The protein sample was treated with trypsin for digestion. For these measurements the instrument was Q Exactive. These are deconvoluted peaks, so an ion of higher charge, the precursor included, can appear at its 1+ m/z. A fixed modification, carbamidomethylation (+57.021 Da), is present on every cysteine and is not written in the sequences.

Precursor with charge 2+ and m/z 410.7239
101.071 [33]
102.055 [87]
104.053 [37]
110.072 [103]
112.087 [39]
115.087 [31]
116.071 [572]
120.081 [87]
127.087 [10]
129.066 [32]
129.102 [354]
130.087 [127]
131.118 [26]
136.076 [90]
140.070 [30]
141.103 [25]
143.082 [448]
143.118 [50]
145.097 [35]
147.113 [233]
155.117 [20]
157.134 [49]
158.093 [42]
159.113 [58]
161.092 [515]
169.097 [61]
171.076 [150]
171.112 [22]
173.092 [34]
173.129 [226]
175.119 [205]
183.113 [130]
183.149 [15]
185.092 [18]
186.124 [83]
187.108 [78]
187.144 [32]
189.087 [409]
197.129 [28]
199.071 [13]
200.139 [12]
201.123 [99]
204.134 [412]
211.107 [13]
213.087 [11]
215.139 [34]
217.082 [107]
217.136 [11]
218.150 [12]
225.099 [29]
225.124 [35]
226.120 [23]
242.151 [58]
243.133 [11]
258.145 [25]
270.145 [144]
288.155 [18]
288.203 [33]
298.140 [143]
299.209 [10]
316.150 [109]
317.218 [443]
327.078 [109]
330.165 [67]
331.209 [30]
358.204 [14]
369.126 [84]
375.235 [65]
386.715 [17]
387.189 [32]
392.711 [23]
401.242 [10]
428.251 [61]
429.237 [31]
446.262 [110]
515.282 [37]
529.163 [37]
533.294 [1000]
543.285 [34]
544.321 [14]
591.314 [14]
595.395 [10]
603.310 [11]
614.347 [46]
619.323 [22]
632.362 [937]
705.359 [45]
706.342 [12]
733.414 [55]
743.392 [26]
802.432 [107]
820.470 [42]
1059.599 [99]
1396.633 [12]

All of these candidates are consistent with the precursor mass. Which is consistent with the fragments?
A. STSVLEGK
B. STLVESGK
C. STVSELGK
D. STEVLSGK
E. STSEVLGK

Candidate C, STVSELGK. b and y ions with a match: 6 for A, 6 for B, 9 for C, 5 for D and 6 for E.

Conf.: confident, 99%
Annotated peaks:
147.113 y1
204.134 y2
317.218 y3
446.262 y4
533.294 y5
632.362 y6
733.414 y7
189.087 b2
288.155 b3
129.102 y1-18
130.087 y1-17
186.124 y2-18
187.108 y2-17
299.209 y3-18
428.251 y4-18
429.237 y4-17
515.282 y5-18
258.145 y5-18^2
614.347 y6-18
358.204 y7-18^2
171.076 b2-18
270.145 b3-18
161.092 a2
143.118 LG-28 internal
171.112 LG internal
173.129 TV-28 internal
183.113 TV-18 internal
199.071 SE-18 internal
201.123 TV internal
215.139 EL-28 internal
217.082 SE internal
225.124 EL-18 internal
243.133 EL internal
298.140 VSE-18 internal
316.150 VSE internal
330.165 SEL internal
387.189 SELG internal
102.055 E immonium